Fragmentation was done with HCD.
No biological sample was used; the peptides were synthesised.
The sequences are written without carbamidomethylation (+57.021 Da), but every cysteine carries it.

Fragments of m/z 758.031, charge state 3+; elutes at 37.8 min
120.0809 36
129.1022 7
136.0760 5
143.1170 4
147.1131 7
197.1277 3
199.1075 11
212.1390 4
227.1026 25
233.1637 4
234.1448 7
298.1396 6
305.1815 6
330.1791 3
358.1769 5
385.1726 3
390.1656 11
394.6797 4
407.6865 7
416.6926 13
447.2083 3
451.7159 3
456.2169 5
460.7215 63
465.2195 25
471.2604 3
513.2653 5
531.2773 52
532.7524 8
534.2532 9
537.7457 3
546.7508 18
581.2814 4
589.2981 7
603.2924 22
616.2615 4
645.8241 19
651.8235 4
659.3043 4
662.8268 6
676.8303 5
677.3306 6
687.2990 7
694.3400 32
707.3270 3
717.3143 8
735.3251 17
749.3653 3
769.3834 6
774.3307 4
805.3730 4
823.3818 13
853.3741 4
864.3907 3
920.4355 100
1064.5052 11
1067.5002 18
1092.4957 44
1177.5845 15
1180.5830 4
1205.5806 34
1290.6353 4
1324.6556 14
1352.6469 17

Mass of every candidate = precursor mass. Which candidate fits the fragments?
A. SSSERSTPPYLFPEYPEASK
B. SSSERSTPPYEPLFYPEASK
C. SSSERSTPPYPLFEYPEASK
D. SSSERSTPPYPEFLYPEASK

A, sequence SSSERSTPPYLFPEYPEASK.

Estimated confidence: 0.99
Labelled peaks: 920.4355 = y8, 460.7215 = y8^2, 531.2773 = y5, 1092.4957 = b10, 120.0809 = F immonium, 1205.5806 = b11, 694.3400 = y6, 465.2195 = b9^2, 227.1026 = int. PE, 603.2924 = b11^2, 1067.5002 = y9, 546.7508 = b10^2, 1352.6469 = b12, 735.3251 = b7, 1177.5845 = a11, 1324.6556 = a12, 416.6926 = b8^2, 823.3818 = y7, 1064.5052 = a10, 390.1656 = int. PEY, 199.1075 = int. TP, 534.2532 = y9^2, 717.3143 = b7-H2O, 147.1131 = y1, 129.1022 = y1-H2O, 407.6865 = b8-H2O^2, 687.2990 = int. PEYPEA, 234.1448 = y2, 305.1815 = y3, 298.1396 = int. PEA, 677.3306 = b12^2 M+1, 769.3834 = y13^2, 676.8303 = b12^2, 136.0760 = Y immonium, 513.2653 = y5-H2O, 456.2169 = b9-H2O^2, 358.1769 = int. PPY, 616.2615 = int. PEYPE, 805.3730 = y7-H2O, 1180.5830 = y10, 707.3270 = a7, 471.2604 = int. PPYL, 385.1726 = int. PEAS, 537.7457 = b10-H2O^2, 451.7159 = y8-H2O^2